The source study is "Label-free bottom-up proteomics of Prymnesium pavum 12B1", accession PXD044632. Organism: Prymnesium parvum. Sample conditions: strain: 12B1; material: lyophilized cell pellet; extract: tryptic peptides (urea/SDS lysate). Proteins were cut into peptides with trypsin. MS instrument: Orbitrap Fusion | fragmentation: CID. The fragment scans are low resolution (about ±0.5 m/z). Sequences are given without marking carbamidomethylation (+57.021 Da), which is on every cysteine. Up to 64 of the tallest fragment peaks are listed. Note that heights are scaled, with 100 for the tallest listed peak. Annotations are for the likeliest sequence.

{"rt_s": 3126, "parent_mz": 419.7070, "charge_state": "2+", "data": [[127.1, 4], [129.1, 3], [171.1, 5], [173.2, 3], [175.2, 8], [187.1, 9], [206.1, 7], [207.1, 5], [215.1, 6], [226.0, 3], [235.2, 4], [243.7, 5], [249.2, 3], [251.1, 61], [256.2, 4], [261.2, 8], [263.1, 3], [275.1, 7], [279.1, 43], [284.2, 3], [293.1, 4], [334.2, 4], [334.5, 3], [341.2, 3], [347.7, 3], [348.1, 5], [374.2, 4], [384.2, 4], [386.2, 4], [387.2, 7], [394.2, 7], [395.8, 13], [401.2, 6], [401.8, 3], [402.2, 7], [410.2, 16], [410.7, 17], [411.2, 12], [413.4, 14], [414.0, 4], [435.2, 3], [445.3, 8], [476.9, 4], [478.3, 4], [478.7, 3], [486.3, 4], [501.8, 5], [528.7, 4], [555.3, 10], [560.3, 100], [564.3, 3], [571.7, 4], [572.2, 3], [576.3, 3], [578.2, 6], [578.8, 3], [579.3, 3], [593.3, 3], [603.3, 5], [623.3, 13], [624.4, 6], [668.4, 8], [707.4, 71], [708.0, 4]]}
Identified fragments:
m/z 261.2: y2 +NK
m/z 374.2: y3 +L
m/z 445.3: y4 +A
m/z 560.3: y5 +D
m/z 707.4: y6 +F
m/z 279.1: b2 +MF
m/z 394.2: b3 +D
m/z 129.1: y1-H2O
m/z 251.1: a2
m/z 410.7: parent-H2O 2+
Candidate: MFDALNK (0.99)
PTMs: none; Formula: C37H59N9O11S; Theoretical neutral mass: 837.4055 Da; Precursor error: -7.2 ppm; Share of listed intensity explained: 52%; Bond coverage: 5 of 6; Protein: ARMET C-terminal domain-containing protein (AB1Y20_011769, A0AB34IID2)